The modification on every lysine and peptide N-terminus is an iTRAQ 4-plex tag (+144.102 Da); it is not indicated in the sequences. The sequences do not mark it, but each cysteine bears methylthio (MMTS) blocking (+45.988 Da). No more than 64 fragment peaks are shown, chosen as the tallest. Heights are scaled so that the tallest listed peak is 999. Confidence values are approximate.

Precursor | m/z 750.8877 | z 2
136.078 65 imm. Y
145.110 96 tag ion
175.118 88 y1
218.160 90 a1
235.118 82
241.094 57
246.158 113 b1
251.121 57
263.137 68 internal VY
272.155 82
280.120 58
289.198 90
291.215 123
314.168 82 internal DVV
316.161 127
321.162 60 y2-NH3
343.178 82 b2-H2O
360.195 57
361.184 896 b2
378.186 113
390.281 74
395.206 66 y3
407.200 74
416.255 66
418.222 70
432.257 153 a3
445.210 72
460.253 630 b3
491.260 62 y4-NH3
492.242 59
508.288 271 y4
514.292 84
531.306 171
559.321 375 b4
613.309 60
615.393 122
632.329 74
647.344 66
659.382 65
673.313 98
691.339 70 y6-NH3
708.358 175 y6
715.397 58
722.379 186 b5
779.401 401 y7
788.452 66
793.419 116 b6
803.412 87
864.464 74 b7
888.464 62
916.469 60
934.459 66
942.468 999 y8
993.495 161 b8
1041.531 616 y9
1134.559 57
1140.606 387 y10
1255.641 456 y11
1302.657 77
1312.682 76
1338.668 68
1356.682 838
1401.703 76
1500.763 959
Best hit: TDVVYAAELGYR
Estimated probability: 0.99
Formula: C65[13C]3H105N16[15N]O21; Calculated mass: 1499.7742 Da; Share of listed intensity explained: 60%; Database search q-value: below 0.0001; Measured neutral mass: 1499.761 Da; Stretches of unproven order: G10-Y11

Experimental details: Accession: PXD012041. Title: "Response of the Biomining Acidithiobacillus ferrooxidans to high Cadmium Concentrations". Organism of origin: Acidithiobacillus ferrooxidans ATCC 53993. Conditions of this sample: strain: ATCC 53993; material: cells; itraq mix: control (114), adapted to 100 mM CdSO4 (115), 60 min shock in 75 mM CdSO4 (116). Proteins were proteolysed with trypsin. Acquisition was done on TripleTOF 5600.